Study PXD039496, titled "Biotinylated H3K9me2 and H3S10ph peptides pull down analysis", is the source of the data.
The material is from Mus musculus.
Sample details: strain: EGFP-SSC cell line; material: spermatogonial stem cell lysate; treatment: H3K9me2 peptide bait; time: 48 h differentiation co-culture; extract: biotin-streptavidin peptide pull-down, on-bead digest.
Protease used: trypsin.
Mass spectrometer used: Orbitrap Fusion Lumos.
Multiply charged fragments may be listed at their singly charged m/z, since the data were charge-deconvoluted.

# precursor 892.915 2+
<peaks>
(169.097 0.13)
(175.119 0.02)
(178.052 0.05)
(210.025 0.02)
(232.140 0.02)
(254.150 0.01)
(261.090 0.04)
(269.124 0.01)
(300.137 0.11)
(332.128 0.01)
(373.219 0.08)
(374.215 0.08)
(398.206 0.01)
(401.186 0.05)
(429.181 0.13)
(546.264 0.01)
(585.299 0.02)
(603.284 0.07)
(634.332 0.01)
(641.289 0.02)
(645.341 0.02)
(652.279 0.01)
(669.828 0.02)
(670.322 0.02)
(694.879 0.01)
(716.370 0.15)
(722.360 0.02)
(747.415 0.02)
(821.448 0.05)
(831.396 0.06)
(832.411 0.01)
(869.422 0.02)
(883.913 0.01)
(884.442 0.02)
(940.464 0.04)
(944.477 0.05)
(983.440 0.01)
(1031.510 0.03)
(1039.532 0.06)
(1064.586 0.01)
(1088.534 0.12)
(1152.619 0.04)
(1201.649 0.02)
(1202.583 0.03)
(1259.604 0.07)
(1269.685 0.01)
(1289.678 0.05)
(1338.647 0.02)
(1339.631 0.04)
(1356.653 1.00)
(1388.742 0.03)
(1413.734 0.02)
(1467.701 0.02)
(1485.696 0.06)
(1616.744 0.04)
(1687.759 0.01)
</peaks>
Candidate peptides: {"PAMEPGNGSLDLGGDAAGR": "near certain"}
PTMs: none
Molecular formula: C72H117N23O28S
Theoretical neutral mass: 1783.8159 Da
Matched intensity: 77%
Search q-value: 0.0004
Protein match: Heterogeneous nuclear ribonucleoprotein U (Hnrnpu, Q8VEK3)
Protein's organism: Mus musculus
Neutral mass: 1783.815 Da
Residues the ladder does not order: G14-D15
Ion assignments: {"1356.65": "y15", "716.37": "y8", "169.10": "b2", "429.18": "b4", "1088.53": "y12", "300.14": "b3", "374.22": "y4", "1259.60": "y14", "603.28": "y7", "1485.70": "y16", "831.40": "y9", "401.19": "a4", "944.48": "y10", "1616.74": "y17", "261.09": "int(ME)", "1339.63": "y15-17", "1031.51": "y11", "1202.58": "y13", "670.32": "y15-17^2", "1338.65": "y15-18", "175.12": "y1", "669.83": "y15-18^2", "232.14": "y2", "883.91": "precursor-18^2", "1687.76": "y18", "546.26": "y6", "332.13": "int(AME)", "269.12": "int(PGN)"}